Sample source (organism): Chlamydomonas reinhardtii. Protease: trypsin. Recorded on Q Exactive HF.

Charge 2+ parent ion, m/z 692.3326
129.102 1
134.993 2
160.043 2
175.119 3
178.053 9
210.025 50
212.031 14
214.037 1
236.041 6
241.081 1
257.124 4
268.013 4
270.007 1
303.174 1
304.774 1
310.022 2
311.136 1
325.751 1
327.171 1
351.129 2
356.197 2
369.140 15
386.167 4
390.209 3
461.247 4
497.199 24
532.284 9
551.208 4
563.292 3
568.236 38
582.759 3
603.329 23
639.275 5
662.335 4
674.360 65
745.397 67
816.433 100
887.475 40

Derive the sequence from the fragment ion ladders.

At charge 2+, a precursor m/z of 692.3326 gives a neutral mass of 1382.651 Da.

The y-ion series, read from the C-terminus, with a start of 19.018 (water plus a proton):
y1 175.119: +156.101 = R
y2 303.174: +128.055 = Q
y3 390.209: +87.035 = S
y4 461.247: +71.038 = A
y5 532.284: +71.037 = A
y7 674.360: +142.076 = possibly A + A
y8 745.397: +71.037 = A
y9 816.433: +71.036 = A
y10 887.475: +71.042 = A
From the last y ion to the whole peptide (MH+): 496.18 = a gap of unknown composition

b series | from N-terminus | start H+ (1.007):
b? 241.081: +240.074 = a gap of unknown composition
b? 369.140: +128.059 = Q
b? 497.199: +128.059 = Q
b? 568.236: +71.037 = A
b? 639.275: +71.039 = A

Together the steps give <240.074>QQAAA<142.076>AASQR, with each open stretch written as its mass.

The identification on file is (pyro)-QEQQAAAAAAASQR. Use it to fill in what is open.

(pyro)-QE accounts for the 240.074 gap (calc. 240.075).
AA accounts for the 142.076 gap (calc. 142.074).
The peptide's calculated mass is 1382.654 Da.

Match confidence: 0.99
Peak assignments: y1 175.119, y2 303.174, y3 390.209, y4 461.247, y5 532.284, y7 674.360, y8 745.397, y9 816.433, y10 887.475, b2 241.081, b3 369.140, b4 497.199, b5 568.236, b6 639.275, y12-H2O²⁺ 563.292, b3-H2O 351.129, b5-NH3 551.208, internal-QQ 257.124, internal-EQQ 386.167